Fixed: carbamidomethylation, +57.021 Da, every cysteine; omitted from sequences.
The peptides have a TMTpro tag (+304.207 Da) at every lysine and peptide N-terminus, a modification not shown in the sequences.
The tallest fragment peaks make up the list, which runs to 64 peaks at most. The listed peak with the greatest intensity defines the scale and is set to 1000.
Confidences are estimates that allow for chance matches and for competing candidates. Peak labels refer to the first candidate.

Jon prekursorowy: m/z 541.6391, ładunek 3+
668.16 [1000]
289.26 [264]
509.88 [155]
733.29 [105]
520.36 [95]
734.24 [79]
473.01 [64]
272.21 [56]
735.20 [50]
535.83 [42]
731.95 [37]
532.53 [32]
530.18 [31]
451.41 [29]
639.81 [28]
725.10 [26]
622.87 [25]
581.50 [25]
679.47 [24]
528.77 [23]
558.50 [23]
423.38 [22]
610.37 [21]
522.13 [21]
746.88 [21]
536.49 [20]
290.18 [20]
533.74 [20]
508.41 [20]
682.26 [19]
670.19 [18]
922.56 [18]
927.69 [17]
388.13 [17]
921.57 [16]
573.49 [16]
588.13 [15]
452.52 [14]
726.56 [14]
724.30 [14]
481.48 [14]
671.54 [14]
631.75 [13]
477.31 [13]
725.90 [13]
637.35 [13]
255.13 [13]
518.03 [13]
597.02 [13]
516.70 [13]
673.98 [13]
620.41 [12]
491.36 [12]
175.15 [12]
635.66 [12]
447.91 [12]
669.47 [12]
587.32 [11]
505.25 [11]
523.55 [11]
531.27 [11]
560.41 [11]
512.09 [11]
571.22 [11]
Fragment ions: 272.21 (y2-NH3) | 289.26 (y2) | 423.38 (b5++) | 473.01 (b6++) | 532.53 (y4) | 535.83 (precursor-H2O+++) | 668.16 (b9++) | 679.47 (y5) | 725.10 (b10++)
Match: REIAAVFQDNR
Match probability: 0.99
Close rivals: nothing close
Modified residues: only the fixed ones
Molecular formula: C64[13C]7H116N20[15N]2O21
Theoretical neutral mass: 1621.8861 Da
Precursor mass error: +5.8 ppm
Intensity explained: 54%
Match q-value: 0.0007
Protein: Large ribosomal subunit protein uL10m (MRPL10, Q7Z7H8)
Residues: 84-94
Stretches of unproven order: R1-A5, Q8-D9

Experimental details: Sample organism: Homo sapiens. Conditions of this sample: strain: Ramos; material: cells. Proteolytic enzyme: trypsin. Tandem mass spectra were obtained by CID. Fragment tolerance: 0.5 m/z.